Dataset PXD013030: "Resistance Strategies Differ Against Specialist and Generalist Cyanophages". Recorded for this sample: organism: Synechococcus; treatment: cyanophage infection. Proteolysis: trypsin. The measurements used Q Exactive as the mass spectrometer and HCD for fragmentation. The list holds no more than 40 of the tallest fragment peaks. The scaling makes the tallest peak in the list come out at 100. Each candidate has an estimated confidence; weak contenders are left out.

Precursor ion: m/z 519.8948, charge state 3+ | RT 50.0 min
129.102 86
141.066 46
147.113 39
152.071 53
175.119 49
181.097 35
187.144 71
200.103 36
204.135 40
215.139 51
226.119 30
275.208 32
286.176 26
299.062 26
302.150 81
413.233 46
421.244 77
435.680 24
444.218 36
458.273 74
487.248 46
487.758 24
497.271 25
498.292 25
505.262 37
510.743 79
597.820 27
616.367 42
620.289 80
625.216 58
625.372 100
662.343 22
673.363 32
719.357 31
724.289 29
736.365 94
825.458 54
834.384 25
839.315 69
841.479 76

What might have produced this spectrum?
DGDHAEVDVDDDKK
Match probability: 99%
Alternatives: -

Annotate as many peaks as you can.
y1-18 (129.102) | y1 (147.113) | y2 (275.208) | y4-18 (487.248) | y4 (505.262) | y5 (620.289) | b6 (625.216) | y6 (719.357) | b7 (724.289) | y7 (834.384) | b8 (839.315)